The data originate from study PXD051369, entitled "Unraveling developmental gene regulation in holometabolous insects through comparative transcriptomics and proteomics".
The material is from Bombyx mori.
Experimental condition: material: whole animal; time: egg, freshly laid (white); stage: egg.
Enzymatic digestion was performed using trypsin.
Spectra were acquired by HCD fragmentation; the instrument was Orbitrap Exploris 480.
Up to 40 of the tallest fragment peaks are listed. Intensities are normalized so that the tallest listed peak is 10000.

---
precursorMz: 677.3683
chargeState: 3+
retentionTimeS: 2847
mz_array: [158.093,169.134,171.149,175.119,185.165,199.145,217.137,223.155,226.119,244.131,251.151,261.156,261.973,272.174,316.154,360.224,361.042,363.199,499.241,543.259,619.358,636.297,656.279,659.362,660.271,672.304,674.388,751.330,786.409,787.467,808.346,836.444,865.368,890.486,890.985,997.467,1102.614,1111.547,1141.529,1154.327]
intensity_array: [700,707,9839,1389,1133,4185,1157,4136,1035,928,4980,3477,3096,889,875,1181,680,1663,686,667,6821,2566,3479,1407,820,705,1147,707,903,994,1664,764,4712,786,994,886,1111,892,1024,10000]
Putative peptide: HLYEEKKSEVITNVVNK 0.99
Chemical formula: C90H148N24O29
Precursor mass error: -0.7 ppm
Matched intensity: 27%
Backbone bonds with an ion: 9 of 16
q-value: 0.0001
Precursor neutral mass: 2029.083 Da
Residues whose order the peaks leave open: H1-L2, Y3-E4, S8-V10, T12-N13, N16-K17
Assigned peaks: 223.155 is a2, 244.131 is y2-NH3, 251.151 is b2, 261.156 is y2, 316.154 is SEV internal, 360.224 is y3, 543.259 is b4, 672.304 is b5, 674.388 is y6, 786.409 is b13++, 787.467 is y7, 890.486 is y15++, 890.985 is y15++ M+1, 1102.614 is y10